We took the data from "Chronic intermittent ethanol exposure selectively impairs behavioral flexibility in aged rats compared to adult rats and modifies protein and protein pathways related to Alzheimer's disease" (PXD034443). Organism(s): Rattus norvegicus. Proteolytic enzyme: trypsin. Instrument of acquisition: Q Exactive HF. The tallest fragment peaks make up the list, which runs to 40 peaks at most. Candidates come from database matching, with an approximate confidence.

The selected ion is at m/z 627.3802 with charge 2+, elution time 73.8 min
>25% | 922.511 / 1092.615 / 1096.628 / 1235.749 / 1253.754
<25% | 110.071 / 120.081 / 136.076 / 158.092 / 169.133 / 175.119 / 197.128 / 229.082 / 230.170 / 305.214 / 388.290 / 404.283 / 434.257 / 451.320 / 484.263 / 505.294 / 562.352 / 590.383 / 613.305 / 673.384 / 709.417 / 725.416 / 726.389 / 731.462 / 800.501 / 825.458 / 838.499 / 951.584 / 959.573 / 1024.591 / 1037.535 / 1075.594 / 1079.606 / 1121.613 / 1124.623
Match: [+304.2071]-GLSYLLAGR (prob. 90%)
Mods: a TMTpro tag on the N-terminus
Calculated mass: 1252.7464 Da
Precursor mass error: -0.5 ppm
Cleavages seen: 5 of 8
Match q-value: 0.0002
Species: Rattus norvegicus
Order not fixed by the main ion series: G1-S3, A7-G8
Fragment assignments:
| m/z | ion |
|---|---|
| 1253.754 | parent |
| 175.119 | y1 |
| 838.499 | b5 |
| 725.416 | b4 |
| 305.214 | cleaved tag |
| 136.076 | Y immonium |
| 562.352 | b3 |
| 158.092 | y1-NH3 |
| 951.584 | b6 |